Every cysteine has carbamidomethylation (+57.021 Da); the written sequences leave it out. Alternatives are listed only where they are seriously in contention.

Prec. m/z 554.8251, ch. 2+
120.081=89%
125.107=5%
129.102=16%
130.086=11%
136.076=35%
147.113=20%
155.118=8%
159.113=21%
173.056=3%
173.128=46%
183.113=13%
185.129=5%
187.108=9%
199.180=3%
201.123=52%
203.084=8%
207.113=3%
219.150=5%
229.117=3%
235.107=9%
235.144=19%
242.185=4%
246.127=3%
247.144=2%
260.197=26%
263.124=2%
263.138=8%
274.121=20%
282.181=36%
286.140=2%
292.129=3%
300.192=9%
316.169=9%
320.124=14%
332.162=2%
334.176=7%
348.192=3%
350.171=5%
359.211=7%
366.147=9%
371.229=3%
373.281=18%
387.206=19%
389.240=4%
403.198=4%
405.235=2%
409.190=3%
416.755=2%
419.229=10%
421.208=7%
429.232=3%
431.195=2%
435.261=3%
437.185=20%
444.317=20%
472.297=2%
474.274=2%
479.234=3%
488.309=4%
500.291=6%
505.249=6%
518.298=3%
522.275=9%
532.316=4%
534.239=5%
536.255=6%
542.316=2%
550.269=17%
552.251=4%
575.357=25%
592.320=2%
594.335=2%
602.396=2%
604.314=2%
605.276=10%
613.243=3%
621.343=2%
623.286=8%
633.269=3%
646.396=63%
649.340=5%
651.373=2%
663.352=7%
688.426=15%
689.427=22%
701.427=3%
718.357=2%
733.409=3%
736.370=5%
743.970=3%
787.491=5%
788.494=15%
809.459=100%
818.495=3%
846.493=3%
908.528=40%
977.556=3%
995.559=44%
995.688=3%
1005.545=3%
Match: LSVYAMALLK, 0.99
Modified residues: none
Intensity explained: 67%
Neutral mass: 1107.636 Da
Assigned peaks: y(1)-H2O+ (129.10), y(1)-NH3+ (130.09), Imm-Y (136.08), y(1)+ (147.11), internal-SV-CO (159.11), a(2)+ (173.13), b(2)-H2O+ (183.11), internal-AL (185.13), internal-SV (187.11), b(2)+ (201.12), internal-AM (203.08), internal-YA-CO (207.11), internal-YA (235.11), internal-VY-CO (235.14), y(2)-H2O+ (242.19), y(2)+ (260.20), internal-VY (263.14), internal-AMA (274.12), b(3)-H2O+ (282.18), b(3)+ (300.19), internal-MAL (316.17), internal-SVY-H2O (332.16), internal-VYA (334.18), internal-SVY (350.17), internal-YAM (366.15), y(3)+ (373.28), internal-AMAL (387.21), y(7)++ (405.24), internal-SVYA (421.21), internal-YAMA (437.19), y(4)+ (444.32), y(5)+ (575.36), y(6)+ (646.40), b(7)-H2O+ (718.36), b(7)+ (736.37), y(7)+ (809.46), y(8)+ (908.53), y(9)-H2O+ (977.56), y(9)+ (995.56)

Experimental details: Proteolytic enzyme: trypsin. Measured on Orbitrap Exploris 480 (HCD).